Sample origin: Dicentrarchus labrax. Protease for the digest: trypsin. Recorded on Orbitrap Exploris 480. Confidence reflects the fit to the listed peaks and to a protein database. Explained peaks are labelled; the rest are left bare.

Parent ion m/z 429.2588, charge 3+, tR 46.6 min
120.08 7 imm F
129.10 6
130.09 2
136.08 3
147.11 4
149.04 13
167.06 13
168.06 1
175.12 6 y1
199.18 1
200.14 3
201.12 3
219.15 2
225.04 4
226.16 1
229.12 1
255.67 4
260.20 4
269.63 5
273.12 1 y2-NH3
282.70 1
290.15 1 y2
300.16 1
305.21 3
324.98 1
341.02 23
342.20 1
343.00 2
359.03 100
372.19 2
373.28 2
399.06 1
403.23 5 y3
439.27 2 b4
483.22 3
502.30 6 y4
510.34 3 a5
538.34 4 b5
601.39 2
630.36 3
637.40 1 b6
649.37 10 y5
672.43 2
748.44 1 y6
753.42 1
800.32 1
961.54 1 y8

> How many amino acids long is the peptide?
Number of residues: 11.

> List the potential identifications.
1. VPKNVVFVIDR	confident, 99%

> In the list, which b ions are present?
b4, b5 and b6.

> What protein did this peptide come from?
Inter-alpha-trypsin inhibitor heavy chain H3 (LOC127372598, A0A8C4HQP3), residues 307 to 317; it is shared, with other genes numbering 6.

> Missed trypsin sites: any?
Cleavage was missed after K3, for a total of 1.